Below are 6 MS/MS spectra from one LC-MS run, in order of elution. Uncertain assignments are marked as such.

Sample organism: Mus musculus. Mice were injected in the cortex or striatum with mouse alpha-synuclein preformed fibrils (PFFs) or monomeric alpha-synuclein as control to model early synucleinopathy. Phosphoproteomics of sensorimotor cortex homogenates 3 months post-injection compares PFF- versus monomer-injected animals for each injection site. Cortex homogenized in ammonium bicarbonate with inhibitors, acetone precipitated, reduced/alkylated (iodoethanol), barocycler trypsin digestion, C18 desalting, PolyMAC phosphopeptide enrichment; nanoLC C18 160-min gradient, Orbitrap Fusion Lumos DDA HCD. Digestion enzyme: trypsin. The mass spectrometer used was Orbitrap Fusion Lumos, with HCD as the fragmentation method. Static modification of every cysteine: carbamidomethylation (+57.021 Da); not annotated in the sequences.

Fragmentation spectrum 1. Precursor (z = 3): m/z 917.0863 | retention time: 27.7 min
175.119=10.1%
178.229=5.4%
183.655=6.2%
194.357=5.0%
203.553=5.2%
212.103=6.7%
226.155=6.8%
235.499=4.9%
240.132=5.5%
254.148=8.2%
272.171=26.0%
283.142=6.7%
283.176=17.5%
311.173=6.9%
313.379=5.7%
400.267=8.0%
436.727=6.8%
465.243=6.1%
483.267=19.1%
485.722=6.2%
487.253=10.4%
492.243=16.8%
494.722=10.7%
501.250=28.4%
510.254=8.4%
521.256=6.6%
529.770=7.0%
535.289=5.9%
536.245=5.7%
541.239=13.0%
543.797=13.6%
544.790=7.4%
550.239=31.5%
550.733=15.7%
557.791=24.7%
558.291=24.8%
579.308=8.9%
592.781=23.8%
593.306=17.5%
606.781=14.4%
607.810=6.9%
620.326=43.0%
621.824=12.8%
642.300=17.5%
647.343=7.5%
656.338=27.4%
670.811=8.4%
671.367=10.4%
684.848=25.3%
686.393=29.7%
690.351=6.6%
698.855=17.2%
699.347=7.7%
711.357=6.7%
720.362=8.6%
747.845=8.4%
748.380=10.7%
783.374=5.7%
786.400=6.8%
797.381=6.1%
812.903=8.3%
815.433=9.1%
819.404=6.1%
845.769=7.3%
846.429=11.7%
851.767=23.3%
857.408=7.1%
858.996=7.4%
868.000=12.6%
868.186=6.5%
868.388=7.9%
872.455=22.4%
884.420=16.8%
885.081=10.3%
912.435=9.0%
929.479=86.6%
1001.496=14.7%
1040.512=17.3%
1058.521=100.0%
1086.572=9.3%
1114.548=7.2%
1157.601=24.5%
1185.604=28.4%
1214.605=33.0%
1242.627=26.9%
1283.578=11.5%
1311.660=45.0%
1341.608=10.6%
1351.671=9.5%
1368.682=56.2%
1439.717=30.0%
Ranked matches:
* GSLS[Phospho]RHPSS[Phospho]QLAGPGVEGGEGTQKPR (prob. 0.30)
* GSLS[Phospho]RHPS[Phospho]SQLAGPGVEGGEGTQKPR (prob. 0.30)
* GS[Phospho]LSRHPSS[Phospho]QLAGPGVEGGEGTQKPR (prob. 0.20)
* GS[Phospho]LSRHPS[Phospho]SQLAGPGVEGGEGTQKPR (prob. 0.15)
Neutral mass: 2748.237 Da
Assignments, assuming the first: 1058.521 y(10); 929.479 y(9); 1368.682 y(14); 1311.660 y(13); 620.326 b(6)-H3PO4; 1214.605 y(12); 550.239 b(10)-H3PO4++; 1439.717 y(15); 686.393 y(6); 656.338 y(13)++; 272.171 y(2); 684.848 y(14)++; 1157.601 y(11); 872.455 y(8); 483.267 b(5)-H3PO4; 642.300 b(12)-H3PO4++; 1040.512 y(10)-H2O; 884.420 precursor-H3PO4+++; 606.781 b(11)-H3PO4++; 1283.578 b(12)-H3PO4; 175.119 y(1); 1351.671 y(14)-NH3; 815.433 y(7); 579.308 y(11)++; 720.362 y(15)++; 670.811 b(13)-H3PO4++; 747.845 b(15)-H3PO4++; 254.148 int(PGV); 400.267 y(3); 529.770 y(10)++; 607.810 y(12)++; 311.173 int(GPGV); 436.727 y(8)++; 226.155 int(KP); 212.103 int(GPG); 711.357 y(15)-H2O++; 283.142 int(AGPG); 521.256 y(10)-NH3++; 797.381 b(16)-H3PO4++; 465.243 y(9)++; 240.132 b(3)-H2O

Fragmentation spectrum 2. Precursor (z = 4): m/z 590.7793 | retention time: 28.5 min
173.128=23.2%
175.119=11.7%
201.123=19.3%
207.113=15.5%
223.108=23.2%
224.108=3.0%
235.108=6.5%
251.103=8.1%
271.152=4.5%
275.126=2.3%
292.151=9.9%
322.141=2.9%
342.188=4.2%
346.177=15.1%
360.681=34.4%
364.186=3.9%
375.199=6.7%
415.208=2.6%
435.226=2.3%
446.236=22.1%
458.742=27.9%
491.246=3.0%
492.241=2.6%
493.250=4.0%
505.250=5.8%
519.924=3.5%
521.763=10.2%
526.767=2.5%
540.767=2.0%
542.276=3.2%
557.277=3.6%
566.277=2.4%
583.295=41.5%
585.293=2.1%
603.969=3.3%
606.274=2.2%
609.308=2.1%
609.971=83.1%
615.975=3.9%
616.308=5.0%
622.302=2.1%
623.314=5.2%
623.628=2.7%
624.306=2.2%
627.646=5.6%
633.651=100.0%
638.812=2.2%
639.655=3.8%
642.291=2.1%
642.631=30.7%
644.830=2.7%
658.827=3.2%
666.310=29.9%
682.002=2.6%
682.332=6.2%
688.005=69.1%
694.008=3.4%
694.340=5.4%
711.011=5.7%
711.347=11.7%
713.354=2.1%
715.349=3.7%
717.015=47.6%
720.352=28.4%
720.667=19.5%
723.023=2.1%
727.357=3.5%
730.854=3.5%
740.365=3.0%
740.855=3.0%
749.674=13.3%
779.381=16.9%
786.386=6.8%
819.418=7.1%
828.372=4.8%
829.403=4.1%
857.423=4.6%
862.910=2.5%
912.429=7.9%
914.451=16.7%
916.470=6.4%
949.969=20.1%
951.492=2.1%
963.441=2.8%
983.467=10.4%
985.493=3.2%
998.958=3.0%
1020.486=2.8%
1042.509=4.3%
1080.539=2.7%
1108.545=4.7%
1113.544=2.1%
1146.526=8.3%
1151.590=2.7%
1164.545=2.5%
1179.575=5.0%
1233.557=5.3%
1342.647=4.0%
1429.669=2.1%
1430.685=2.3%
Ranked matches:
* LSYAGGRPPSYAGS[Phospho]PVHHAAER (prob. 0.99)
Molecular formula: C100H151N32O33P
Neutral mass: 2359.088 Da
Residues the ladder does not order: G6-R7, P8-Y11, A12-S14, A20-E21
Assignments: 583.295 y(5); 360.681 y(6)++; 642.631 y(18)+++; 666.310 y(19)+++; 720.352 y(6); 458.742 y(8)++; 173.128 a(2); 223.108 int(SY-CO); 446.236 y(4); 949.969 y(19)-H3PO4++; 720.667 y(20)+++; 201.123 b(2); 779.381 y(15)-H3PO4++; 914.451 y(18)-H3PO4++; 207.113 int(YA-CO); 346.177 b(3)-H2O; 749.674 y(21)+++; 175.119 y(1); 521.763 y(10)-H3PO4++; 292.151 y(5)++; 251.103 int(SY); 819.418 y(7); 375.199 y(3); 235.108 int(YA); 916.470 y(8); 682.332 y(13)-H3PO4++; 828.372 y(15)++; 857.423 y(16)-H3PO4++; 271.152 int(GGR); 1042.509 y(10)-H3PO4; 342.188 int(AGGR); 493.250 y(9)-H3PO4++; 364.186 b(3); 557.277 y(11)-H3PO4++; 730.854 y(14)-H3PO4++; 985.493 y(9)-H3PO4; 998.958 y(19)++; 322.141 int(SYA); 963.441 y(18)++; 623.628 y(17)+++; 492.241 b(5); 275.126 int(HH); 435.226 b(4); 606.274 y(11)++; 638.812 y(12)-H3PO4++; 1113.544 y(11)-H3PO4

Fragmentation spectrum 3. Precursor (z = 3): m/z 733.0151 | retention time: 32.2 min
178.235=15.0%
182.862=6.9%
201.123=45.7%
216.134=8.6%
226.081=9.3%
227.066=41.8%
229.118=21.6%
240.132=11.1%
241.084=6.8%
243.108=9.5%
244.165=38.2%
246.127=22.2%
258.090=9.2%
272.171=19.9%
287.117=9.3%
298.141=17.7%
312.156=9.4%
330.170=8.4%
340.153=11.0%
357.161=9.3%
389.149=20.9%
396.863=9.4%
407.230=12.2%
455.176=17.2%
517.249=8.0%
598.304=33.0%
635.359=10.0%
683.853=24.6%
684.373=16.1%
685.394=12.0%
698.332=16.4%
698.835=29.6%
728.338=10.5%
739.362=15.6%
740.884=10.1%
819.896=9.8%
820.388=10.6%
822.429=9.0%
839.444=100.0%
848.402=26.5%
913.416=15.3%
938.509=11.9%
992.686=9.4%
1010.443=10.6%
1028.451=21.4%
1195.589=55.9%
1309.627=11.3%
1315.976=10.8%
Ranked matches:
* DICIGNQSNPCVPNNKNPR (prob. 0.99)
Molecular formula: C88H145N31O31S2
Neutral mass: 2196.023 Da
Residues the ladder does not order: D1-I2, N6-Q7, P10-C11, P13-N17, P18-R19
Assignments: 839.444 y(7); 1195.589 y(10); 201.123 a(2); 598.304 y(10)++; 698.835 y(12)++; 848.402 y(15)++; 229.118 b(2); 389.149 b(3); 272.171 y(2); 938.509 y(8); 1309.627 y(11); 819.896 y(14)++; 243.108 int(NQ); 258.090 int(PC); 822.429 y(7)-NH3

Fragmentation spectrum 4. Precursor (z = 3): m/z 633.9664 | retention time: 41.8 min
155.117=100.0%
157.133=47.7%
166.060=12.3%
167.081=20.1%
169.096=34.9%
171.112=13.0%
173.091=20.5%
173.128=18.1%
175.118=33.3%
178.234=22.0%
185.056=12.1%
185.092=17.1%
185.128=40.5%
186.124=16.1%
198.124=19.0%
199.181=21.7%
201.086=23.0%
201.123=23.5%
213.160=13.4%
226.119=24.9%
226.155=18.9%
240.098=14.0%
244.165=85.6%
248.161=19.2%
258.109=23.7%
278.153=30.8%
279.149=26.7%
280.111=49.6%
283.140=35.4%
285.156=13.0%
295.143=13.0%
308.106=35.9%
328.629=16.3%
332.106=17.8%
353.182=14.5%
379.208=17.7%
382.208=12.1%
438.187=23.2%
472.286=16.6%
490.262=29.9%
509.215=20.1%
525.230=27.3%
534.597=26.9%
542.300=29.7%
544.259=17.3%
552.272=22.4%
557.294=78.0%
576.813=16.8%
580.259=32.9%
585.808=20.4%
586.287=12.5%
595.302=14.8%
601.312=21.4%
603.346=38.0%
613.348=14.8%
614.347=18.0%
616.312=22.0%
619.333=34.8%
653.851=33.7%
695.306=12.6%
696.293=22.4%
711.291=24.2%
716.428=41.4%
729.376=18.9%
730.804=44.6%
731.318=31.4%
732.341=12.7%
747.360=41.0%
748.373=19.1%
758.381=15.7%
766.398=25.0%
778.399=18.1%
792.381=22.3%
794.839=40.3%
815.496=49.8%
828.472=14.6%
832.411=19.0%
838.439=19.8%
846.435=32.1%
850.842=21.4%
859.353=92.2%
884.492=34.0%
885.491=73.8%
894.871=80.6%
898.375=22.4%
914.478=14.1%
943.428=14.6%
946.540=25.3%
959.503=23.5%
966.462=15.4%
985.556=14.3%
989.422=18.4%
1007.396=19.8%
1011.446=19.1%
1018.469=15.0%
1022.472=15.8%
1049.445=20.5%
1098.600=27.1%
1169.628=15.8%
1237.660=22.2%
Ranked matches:
* ISS[Phospho]KS[Phospho]PGHMVILNQTK (prob. 0.85)
* IS[Phospho]SKS[Phospho]PGHMVILNQTK (prob. 0.10)
Molecular formula: C75H132N22O29P2S
Neutral mass: 1898.877 Da
Residues the ladder does not order: I1-S2, S3-S5, P6-G7, N13-Q14, T15-K16
Assignments, assuming the first: 815.496 y(7); 716.428 y(6); 603.346 y(5); 619.333 y(11)++; 653.851 y(12)-H3PO4++; 490.262 y(4); 542.300 y(9)++; 946.540 y(8); 201.123 b(2); 1237.660 y(11); 601.312 precursor-H3PO4+++; 248.161 y(2); 173.128 a(2); 332.106 b(5)++; 758.381 y(13)-NH3++; 240.098 b(4)-NH3++

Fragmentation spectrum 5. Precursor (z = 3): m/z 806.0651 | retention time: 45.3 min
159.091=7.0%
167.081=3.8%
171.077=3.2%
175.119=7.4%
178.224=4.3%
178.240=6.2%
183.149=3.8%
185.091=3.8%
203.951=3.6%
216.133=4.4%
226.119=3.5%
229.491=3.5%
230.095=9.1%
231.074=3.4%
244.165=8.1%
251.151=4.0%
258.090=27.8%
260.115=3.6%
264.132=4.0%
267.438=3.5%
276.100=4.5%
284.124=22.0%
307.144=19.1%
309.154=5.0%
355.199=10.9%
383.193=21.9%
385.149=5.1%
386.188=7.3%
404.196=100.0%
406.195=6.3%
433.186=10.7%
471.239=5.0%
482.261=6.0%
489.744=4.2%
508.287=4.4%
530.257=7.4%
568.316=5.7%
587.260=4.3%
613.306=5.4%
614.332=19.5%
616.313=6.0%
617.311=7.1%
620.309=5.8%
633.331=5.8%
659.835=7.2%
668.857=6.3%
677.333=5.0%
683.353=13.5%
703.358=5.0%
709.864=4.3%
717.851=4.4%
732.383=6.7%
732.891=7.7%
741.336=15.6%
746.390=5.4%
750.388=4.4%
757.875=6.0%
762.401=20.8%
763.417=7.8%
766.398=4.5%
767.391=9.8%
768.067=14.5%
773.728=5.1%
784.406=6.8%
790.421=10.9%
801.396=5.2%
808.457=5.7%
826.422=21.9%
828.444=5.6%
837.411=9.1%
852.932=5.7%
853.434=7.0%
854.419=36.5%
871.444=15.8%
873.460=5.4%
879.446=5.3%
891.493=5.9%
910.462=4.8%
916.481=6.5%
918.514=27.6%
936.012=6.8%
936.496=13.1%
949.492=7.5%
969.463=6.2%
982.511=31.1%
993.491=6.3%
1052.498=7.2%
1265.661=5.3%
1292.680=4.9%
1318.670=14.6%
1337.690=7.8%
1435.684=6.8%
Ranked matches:
* M[Oxidation]ERPGPGIKPGEVVATS[Phospho]PLPCK (prob. 0.95)
Molecular formula: C101H171N28O34PS2
Neutral mass: 2415.173 Da
Residues the ladder does not order: M1-R3, P4-G5, P6-G7, P10-V14, A15-S17, P18-L19, C21-K22
Assignments: 404.196 y(3); 854.419 b(8); 982.511 b(9); 918.514 b(9)-CH4SO; 284.124 int(PGE); 383.193 int(PGEV); 826.422 a(8); 614.332 y(5); 307.144 y(2); 741.336 b(7); 683.353 y(6)-H3PO4; 790.421 b(8)-CH4SO; 433.186 b(3); 732.891 y(14)-H3PO4++; 386.188 y(3)-H2O; 853.434 b(17)-H3PO4++ 13C; 784.406 y(7)-H3PO4; 732.383 b(14)++; 668.857 y(13)-H3PO4++; 482.261 int(PGEVV); 852.932 b(17)-H3PO4++; 309.154 int(PGPG); 677.333 b(7)-CH4SO; 587.260 b(5)

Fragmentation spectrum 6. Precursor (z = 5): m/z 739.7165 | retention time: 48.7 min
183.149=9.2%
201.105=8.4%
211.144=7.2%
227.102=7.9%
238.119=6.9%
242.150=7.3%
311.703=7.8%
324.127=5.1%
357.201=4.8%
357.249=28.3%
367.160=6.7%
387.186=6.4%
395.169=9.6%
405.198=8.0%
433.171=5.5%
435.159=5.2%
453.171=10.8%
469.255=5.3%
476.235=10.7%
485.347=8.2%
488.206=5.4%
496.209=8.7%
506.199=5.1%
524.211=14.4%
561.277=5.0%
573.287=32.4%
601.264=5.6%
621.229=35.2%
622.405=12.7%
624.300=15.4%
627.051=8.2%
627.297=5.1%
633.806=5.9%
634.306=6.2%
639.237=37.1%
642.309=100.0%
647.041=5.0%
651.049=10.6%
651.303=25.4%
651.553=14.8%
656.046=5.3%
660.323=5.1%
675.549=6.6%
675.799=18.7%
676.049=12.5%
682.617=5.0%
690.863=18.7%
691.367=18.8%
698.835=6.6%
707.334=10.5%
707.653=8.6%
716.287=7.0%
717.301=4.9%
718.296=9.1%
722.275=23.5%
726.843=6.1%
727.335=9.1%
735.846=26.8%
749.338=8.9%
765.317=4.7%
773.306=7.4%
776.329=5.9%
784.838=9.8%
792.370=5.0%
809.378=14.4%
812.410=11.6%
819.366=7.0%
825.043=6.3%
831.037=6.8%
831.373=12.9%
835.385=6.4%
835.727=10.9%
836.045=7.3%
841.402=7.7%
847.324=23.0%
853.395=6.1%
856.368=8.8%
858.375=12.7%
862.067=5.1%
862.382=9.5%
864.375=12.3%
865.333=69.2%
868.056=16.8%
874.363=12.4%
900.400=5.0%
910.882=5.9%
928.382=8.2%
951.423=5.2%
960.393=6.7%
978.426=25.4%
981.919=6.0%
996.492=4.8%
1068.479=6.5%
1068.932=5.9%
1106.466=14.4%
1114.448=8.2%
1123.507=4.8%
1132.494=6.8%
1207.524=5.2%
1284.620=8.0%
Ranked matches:
* EDAHADPEIQPMKEDDGTFGEYS[Phospho]DAEDHKPLK (prob. 0.90)
Molecular formula: C154H229N40O62PS
Neutral mass: 3693.546 Da
Residues the ladder does not order: E1-H4, P7-E8, P11-T18, G20-D24, A25-D27, P30-K32
Assignments: 865.333 b(8); 639.237 b(6); 621.229 b(6)-H2O; 357.249 y(3); 735.846 y(13)-H3PO4++; 978.426 b(9); 847.324 b(8)-H2O; 1106.466 b(10); 524.211 b(5); 809.378 y(14)-H3PO4++; 858.375 y(14)++; 622.405 y(5); 453.171 b(4); 707.334 y(12)-H3PO4++; 784.838 y(13)++; 395.169 int(DAHA); 485.347 y(4); 1284.620 y(11)-H3PO4; 311.703 y(5)++; 960.393 b(9)-H2O; 981.919 b(18)-NH3++; 776.329 y(13)-NH3++; 601.264 y(10)-H2O++; 433.171 b(8)++; 469.255 y(8)++; 435.159 b(4)-H2O; 506.199 b(5)-H2O; 561.277 y(10)-H3PO4++